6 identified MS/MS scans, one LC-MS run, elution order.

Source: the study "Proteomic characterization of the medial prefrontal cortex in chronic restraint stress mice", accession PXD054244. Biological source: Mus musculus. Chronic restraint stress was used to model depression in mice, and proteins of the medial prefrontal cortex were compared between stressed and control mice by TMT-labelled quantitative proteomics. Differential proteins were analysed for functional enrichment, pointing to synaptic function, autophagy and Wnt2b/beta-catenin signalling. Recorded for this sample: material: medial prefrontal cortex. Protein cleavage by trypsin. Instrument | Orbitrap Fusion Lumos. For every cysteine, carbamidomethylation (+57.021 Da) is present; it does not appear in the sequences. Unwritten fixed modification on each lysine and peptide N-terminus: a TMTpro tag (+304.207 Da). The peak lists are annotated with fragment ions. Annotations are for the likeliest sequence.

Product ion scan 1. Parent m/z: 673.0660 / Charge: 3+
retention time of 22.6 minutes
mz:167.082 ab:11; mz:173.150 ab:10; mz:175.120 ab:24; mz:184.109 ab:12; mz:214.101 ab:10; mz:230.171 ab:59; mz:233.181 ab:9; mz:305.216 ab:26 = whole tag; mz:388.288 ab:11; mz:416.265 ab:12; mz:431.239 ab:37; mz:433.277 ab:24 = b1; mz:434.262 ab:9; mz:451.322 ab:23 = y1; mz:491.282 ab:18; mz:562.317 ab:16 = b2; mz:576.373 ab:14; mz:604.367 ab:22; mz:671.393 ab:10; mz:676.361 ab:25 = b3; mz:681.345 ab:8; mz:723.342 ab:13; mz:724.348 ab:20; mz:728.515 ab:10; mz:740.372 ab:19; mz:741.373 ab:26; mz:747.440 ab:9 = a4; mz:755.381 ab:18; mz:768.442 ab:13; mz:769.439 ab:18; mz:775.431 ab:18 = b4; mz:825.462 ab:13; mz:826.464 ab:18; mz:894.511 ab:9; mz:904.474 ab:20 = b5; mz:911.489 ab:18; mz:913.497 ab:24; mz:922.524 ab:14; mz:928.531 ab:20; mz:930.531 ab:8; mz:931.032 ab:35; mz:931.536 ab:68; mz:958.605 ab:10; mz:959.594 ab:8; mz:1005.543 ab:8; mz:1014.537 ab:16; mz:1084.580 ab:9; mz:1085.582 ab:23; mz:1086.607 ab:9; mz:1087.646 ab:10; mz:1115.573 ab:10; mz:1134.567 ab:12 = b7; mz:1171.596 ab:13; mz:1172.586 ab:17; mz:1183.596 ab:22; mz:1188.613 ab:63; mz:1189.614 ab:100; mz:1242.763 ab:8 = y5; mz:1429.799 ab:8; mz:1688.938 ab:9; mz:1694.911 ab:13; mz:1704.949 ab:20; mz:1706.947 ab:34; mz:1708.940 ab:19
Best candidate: QENVETEKK
Confidence: 90%
Further peaks fit a co-eluting peptide: EGIPPDQQR (2+), giving 175.120 y1, 431.239 y3, 491.282 b2, 604.367 b3, 740.372 y6, 913.497 b6

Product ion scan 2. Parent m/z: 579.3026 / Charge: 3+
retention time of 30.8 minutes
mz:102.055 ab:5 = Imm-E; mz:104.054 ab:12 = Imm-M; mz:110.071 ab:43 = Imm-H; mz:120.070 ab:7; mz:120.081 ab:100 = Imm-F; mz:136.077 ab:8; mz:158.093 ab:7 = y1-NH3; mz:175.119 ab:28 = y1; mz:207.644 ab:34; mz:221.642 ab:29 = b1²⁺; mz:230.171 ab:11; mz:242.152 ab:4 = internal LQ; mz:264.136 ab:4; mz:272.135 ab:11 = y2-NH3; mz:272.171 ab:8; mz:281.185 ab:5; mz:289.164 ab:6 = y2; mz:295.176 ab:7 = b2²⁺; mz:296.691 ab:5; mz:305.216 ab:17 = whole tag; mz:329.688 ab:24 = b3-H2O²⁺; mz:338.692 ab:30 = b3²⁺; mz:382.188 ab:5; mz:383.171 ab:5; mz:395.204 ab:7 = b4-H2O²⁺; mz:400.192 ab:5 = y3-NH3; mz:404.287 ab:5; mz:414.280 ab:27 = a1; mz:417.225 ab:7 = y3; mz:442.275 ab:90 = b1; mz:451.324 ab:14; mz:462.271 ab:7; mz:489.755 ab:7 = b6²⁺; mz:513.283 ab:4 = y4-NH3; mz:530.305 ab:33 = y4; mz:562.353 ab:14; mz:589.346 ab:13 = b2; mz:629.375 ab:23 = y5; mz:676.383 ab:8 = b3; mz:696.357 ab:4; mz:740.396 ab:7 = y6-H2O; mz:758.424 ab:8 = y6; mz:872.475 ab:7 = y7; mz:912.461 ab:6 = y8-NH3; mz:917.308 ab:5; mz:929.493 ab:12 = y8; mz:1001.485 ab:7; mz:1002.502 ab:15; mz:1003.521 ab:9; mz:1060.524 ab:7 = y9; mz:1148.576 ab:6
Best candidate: HFSMGNEVLQNR
Confidence: 99%

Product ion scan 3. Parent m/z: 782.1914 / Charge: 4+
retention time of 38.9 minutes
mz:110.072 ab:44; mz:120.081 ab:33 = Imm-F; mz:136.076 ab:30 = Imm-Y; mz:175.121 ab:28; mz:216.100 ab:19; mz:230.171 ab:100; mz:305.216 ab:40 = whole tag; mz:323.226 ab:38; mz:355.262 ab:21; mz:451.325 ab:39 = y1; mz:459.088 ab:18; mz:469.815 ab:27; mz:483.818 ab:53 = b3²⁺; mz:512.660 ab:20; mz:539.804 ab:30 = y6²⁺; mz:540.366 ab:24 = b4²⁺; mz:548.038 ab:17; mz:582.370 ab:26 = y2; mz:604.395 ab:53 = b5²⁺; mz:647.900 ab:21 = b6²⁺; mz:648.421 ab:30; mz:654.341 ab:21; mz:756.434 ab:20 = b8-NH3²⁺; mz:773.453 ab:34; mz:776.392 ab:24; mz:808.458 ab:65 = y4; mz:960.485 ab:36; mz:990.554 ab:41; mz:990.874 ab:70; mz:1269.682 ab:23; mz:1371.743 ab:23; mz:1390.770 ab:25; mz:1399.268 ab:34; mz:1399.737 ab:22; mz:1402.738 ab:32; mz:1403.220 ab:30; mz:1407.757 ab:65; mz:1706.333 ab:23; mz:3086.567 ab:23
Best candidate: KTQLQSFSQYVENRPEMK
Confidence: 90%

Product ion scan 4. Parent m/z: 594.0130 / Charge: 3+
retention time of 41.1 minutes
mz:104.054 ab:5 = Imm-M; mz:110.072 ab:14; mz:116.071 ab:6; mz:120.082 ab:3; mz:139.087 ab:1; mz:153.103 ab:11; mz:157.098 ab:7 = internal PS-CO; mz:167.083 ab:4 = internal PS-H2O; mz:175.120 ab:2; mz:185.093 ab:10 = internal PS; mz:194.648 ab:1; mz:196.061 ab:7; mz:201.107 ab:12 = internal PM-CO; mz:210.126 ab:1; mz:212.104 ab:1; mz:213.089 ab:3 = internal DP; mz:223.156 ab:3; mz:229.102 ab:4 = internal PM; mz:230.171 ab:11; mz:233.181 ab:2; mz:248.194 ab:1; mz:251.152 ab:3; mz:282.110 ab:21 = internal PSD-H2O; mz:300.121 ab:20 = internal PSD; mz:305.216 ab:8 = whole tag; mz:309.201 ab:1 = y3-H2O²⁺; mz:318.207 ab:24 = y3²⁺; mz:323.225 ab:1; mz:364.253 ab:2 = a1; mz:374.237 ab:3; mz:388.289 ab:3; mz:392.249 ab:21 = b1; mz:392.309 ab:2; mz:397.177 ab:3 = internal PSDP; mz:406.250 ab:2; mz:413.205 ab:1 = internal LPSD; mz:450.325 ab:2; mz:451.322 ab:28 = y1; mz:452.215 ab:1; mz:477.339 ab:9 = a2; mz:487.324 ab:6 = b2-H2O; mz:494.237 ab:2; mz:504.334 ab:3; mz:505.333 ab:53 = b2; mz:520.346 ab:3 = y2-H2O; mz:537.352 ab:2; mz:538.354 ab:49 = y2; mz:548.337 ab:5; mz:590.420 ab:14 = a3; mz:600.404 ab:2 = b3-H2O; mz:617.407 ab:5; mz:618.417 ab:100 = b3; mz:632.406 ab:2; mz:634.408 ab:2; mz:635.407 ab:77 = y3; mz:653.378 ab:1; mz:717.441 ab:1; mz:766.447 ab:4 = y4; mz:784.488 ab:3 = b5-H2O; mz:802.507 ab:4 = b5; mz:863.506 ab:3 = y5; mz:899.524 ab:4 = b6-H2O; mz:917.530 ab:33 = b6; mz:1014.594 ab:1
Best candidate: SLLPSDPMPSK
Confidence: 99%

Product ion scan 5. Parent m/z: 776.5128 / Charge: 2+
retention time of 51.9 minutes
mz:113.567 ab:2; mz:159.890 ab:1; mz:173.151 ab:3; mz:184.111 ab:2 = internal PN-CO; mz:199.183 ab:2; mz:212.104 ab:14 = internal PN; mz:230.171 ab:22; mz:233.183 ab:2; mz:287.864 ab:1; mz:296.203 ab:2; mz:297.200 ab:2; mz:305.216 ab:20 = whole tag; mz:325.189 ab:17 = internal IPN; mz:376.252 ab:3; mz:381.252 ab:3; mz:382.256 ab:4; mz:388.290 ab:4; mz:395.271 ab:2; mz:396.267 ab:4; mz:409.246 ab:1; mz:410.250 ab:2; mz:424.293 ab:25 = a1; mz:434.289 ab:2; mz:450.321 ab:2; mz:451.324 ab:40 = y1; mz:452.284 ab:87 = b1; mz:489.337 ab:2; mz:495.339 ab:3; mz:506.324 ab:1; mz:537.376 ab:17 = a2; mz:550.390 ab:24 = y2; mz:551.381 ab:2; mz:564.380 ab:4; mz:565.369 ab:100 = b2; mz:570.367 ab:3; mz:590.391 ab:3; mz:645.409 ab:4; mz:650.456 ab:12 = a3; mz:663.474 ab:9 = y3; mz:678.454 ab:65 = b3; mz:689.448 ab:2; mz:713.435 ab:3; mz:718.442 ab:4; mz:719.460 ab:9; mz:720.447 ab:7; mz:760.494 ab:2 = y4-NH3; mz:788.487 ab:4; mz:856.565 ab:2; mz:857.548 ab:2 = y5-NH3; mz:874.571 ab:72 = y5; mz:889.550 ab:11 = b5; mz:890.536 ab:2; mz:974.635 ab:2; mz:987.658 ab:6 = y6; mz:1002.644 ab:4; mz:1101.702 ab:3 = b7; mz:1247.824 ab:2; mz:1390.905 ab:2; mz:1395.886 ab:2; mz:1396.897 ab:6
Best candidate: FIIPNIVK
Confidence: 99%

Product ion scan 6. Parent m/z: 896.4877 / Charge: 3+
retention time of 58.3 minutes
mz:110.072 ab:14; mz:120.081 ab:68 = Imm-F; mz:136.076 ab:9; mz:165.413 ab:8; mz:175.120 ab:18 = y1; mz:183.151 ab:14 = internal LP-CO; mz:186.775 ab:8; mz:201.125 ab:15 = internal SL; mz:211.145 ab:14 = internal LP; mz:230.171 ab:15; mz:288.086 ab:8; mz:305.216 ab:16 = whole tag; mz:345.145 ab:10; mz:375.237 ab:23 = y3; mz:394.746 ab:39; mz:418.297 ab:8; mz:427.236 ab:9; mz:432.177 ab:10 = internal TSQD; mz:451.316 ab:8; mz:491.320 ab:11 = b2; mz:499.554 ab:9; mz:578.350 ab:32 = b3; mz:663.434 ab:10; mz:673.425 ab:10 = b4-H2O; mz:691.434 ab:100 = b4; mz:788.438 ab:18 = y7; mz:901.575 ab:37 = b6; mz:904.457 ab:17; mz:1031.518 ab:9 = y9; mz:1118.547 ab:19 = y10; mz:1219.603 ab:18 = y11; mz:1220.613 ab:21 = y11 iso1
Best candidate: SVSLPIFSSFVTSQDENAVSLR
Confidence: 90%